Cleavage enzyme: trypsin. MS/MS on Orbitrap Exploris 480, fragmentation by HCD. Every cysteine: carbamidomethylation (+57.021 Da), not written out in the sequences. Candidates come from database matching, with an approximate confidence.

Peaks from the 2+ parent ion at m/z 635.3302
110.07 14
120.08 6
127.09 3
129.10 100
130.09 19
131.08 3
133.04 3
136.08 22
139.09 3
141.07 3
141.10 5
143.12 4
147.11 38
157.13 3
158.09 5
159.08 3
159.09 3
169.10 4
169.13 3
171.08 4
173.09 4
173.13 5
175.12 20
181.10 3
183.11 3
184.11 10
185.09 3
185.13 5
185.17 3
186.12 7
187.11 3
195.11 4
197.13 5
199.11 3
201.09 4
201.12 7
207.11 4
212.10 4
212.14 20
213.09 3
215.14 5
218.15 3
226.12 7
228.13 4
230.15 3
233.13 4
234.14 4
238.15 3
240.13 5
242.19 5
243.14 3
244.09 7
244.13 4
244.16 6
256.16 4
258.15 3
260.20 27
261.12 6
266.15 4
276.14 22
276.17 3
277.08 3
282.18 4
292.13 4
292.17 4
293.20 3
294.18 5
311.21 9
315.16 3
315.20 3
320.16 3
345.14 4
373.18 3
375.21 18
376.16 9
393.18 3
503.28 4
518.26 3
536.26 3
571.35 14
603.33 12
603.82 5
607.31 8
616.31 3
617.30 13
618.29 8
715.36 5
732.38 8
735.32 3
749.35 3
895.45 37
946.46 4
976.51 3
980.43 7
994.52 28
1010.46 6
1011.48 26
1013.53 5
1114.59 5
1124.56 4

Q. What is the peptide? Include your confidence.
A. M(ox)KVYQTNEIK
Reliability: 99%

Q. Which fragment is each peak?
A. 147.11: y1; 260.20: y2; 503.28: y4; 732.38: y6; 895.45: y7; 994.52: y8; 276.14: b2; 375.21: b3; 1010.46: b8; 129.10: y1-H2O; 130.09: y1-NH3; 242.19: y2-H2O; 715.36: y6-NH3; 976.51: y8-H2O; 212.14: b2-CH4SO; 311.21: b3-CH4SO; 946.46: b8-CH4SO; 603.33: p-CH4SO 2+; 345.14: int TNE; 136.08: imm(Y)

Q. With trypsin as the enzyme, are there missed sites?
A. Count: 1. Location: after K2.

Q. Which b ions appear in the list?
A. b2, b3 and b8.

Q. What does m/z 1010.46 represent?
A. The peak at m/z 1010.46 is b8: the first 8 residues (MKVYQTNE), charge 1+.